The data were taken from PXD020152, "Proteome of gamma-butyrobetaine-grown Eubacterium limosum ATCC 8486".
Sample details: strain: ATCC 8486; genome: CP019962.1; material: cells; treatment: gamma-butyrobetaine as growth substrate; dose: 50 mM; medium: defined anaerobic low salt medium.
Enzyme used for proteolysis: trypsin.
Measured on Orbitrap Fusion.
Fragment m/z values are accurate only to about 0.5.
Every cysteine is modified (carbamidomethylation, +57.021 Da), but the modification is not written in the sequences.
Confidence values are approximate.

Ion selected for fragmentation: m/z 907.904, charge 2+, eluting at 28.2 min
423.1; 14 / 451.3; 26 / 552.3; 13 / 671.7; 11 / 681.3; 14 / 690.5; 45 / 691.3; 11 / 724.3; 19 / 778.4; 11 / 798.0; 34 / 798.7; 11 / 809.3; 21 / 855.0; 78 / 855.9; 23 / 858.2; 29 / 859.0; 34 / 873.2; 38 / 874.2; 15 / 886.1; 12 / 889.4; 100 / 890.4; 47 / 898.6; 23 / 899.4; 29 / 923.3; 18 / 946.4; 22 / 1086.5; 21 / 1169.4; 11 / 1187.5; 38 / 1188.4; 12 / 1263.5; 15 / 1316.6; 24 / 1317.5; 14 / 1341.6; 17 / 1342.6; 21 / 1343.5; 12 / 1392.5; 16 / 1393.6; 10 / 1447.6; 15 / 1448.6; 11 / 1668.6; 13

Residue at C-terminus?
K, lysine.

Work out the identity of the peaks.
y3 at 423.1, y4 at 552.3, y5 at 681.3, y11++ at 724.3, y12++ at 798.0, y6 at 809.3, y7 at 923.3, y8 at 1086.5, y9-H2O at 1169.4, y9 at 1187.5, y9 13C at 1188.4, b10 at 1263.5, y10 at 1316.6, y10 13C at 1317.5, b11 at 1392.5, b11 13C at 1393.6, y11 at 1447.6, y11 13C at 1448.6, b13 at 1668.6

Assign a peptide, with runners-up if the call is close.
{"GYFMETYNKEEFEK": 0.99}